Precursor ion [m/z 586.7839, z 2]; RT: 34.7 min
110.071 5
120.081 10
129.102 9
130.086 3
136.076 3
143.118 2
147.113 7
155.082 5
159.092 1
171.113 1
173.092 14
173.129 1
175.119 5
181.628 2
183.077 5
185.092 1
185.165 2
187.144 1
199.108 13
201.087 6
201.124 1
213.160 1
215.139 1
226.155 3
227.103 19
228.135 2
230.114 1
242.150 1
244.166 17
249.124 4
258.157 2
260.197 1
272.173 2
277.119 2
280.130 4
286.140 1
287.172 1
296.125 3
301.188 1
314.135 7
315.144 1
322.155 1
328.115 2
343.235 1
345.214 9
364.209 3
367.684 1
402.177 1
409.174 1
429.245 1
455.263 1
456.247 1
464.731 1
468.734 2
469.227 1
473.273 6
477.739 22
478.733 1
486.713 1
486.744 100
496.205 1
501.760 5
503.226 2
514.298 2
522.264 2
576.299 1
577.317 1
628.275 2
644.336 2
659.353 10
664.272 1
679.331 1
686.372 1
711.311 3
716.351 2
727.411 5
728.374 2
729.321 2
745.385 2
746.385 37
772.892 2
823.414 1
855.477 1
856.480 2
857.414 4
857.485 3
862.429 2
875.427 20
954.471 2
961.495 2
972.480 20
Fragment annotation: 147.11 = y1; 244.17 = y2; 345.21 = y3; 473.27 = y4; 659.35 = y5; 746.39 = y6; 875.43 = y7; 972.48 = y8; 486.74 = y8++; 522.26 = y9++; 201.09 = b2; 129.10 = y1-H2O; 130.09 = y1-NH3; 226.16 = y2-H2O; 455.26 = y4-H2O; 456.25 = y4-NH3; 728.37 = y6-H2O; 857.41 = y7-H2O; 954.47 = y8-H2O; 477.74 = y8-H2O++; 183.08 = b2-H2O; 280.13 = b3-H2O; 409.17 = b4-H2O; 496.21 = b5-H2O; 173.09 = a2; 171.11 = TP-CO internal; 199.11 = TP internal; 227.10 = PE internal; 230.11 = QT internal; 296.13 = PES-H2O internal; 314.14 = PES internal; 315.14 = WQ internal; 402.18 = SWQ internal; 503.23 = SWQT internal; 628.28 = PESWQ internal; 729.32 = PESWQT internal; 159.09 = imm(W)
Match: EAPESWQTPK, 0.99
Elemental formula: C52H77N13O18 | Error: +2.0 ppm | Intensity explained: 76% | Cleavages seen: 9 of 9 | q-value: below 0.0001 | Source protein: Small ribosomal subunit protein mS38 (Aurkaip1, G3I425) | Species: Cricetulus griseus

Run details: The sample derives from Cricetulus griseus. Conditions of this sample: strain: CHO-K1GS (non-antibody producing); material: cell pellet; medium: CD FortiCHO with 4 mM L-glutamine; treatment: cycloheximide before harvest; dose: 100 µg/ml for 5 min; time: 96 h (exponential phase). Digest: trypsin. The spectra come from Orbitrap Eclipse, and fragmentation was by HCD.